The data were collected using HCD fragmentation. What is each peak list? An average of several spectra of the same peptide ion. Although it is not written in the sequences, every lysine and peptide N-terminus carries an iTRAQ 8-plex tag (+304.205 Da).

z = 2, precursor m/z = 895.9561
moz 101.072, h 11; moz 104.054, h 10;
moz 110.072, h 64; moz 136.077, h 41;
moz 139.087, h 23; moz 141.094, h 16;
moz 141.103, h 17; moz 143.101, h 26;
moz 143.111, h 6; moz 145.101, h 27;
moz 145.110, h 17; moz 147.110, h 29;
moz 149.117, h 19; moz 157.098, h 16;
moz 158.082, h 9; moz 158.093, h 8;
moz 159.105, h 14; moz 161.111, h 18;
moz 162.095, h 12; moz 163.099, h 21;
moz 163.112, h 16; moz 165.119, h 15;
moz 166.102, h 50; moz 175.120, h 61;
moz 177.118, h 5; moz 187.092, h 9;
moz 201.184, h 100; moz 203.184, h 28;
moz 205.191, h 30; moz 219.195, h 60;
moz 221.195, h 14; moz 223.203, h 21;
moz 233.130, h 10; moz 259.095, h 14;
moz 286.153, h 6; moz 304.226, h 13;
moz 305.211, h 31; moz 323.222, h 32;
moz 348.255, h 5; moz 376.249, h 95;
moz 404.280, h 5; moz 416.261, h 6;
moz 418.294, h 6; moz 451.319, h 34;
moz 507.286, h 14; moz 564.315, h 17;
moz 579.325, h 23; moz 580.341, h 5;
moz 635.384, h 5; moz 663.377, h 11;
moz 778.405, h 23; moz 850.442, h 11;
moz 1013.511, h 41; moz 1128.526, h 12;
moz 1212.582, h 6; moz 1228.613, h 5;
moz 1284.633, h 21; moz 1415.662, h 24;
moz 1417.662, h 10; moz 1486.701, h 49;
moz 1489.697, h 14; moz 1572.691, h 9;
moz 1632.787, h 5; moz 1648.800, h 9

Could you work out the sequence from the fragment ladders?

The precursor has m/z 895.9561 and charge 2+, which gives a neutral mass of 1789.898 Da.

Starting from water plus a proton (19.018), the y series reads from the C-terminus:
y1 175.120: +156.102 = R
y3 416.261: +241.141 = tentatively L/I + Q, order unknown
y4 579.325: +163.064 = Y
y 850.442: +271.117 = tentatively D + R, order unknown
y 1013.511: +163.069 = Y
y 1128.526: +115.015 = D
y 1284.633: +156.107 = tentatively R, or G + V, order unknown
y 1415.662: +131.029 = M
MH+ - last y ion: 375.24 = A with the terminal +304.21

The b ions, taken from the N-terminus, build up from a proton (1.007):
b1 376.249: +375.242 = A with the terminal +304.21
b2 507.286: +131.037 = M
b3 564.315: +57.029 = G
b4 663.377: +99.062 = V
b5 778.405: +115.028 = D
b 1212.582: +434.177 = an unread stretch

So far the sequence reads AMGVDY[271.117 Da]Y[241.141 Da]R, with masses in place of the unread parts.

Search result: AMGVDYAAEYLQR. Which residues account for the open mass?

271.117: AAE, 271.117 by calculation
241.141: LQ, 241.143 by calculation
Calculated mass 1789.898 Da; observed 1789.898 Da.

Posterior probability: 99%
Peak identities: 101.072 = immonium Q, 104.054 = immonium M, 136.077 = immonium Y, 158.093 = y1-NH3, 175.120 = y1, 286.153 = y2-NH3, 305.211 = cleaved tag, 348.255 = a1, 376.249 = b1, 416.261 = y3, 507.286 = b2, 564.315 = b3, 579.325 = y4, 635.384 = a4, 663.377 = b4, 778.405 = b5, 850.442 = y7, 1013.511 = y8, 1128.526 = y9, 1212.582 = b9, 1284.633 = y11, 1415.662 = y12